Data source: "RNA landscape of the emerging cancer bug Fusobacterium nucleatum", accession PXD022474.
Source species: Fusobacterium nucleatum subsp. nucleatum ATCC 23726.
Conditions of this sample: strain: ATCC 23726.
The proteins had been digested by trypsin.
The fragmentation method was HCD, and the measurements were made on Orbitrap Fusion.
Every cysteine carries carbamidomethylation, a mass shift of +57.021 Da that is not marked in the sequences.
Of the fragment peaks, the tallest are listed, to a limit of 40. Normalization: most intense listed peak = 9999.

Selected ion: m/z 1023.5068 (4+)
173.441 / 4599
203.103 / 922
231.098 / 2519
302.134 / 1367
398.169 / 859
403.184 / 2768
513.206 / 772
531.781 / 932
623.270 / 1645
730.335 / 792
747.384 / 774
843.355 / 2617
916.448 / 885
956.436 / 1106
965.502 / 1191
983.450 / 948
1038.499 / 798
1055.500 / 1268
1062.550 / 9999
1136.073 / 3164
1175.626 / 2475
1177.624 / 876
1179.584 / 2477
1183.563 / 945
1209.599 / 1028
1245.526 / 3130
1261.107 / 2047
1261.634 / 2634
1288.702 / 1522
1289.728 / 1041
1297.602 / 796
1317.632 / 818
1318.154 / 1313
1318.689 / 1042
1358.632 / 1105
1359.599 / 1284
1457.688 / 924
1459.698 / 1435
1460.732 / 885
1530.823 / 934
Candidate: TEATPETQGSNELVIYSPNADDEVNKIIPAFEEATGIK (90%)
Mods: none | Formula: C178H280N44O66 | Calculated mass: 4089.9906 Da | Precursor error: +1.8 ppm | Cleavages seen: 16 of 37 | Order not shown by the fragments: T1-E2, P5-T7, Q8-E12, P18-V24, N25-K26, A30-F31, E32-K38
Fragment ions:
203.103: a2
231.098: b2
302.134: b3
398.169: int PNAD
403.184: b4
531.781: y10^2
730.335: b7
747.384: y7
965.502: y9
1062.550: y10
1136.073: y21^2
1175.626: y11
1179.584: y22^2
1245.526: b12
1261.107: y23^2
1288.702: y12
1358.632: b13
1457.688: b14
1530.823: y14